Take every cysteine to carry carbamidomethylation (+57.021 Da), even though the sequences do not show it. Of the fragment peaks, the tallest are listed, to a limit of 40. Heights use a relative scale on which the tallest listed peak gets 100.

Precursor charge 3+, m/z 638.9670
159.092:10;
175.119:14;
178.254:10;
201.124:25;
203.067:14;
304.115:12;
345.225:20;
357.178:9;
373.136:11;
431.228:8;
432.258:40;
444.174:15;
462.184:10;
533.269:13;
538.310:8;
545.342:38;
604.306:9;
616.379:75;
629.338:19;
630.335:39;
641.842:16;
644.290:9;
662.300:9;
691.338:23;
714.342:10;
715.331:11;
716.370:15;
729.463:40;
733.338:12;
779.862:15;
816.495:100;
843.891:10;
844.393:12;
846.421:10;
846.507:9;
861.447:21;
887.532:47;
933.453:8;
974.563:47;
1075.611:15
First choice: unidentified
Precursor neutral mass: 1913.879 Da

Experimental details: In terms of species, the sample is from Homo sapiens. Recorded for this sample: material: blood plasma IgG; clinical group: healthy control. The peptides come from proteins digested with trypsin. Instrument = Orbitrap Fusion Lumos; fragmentation = HCD.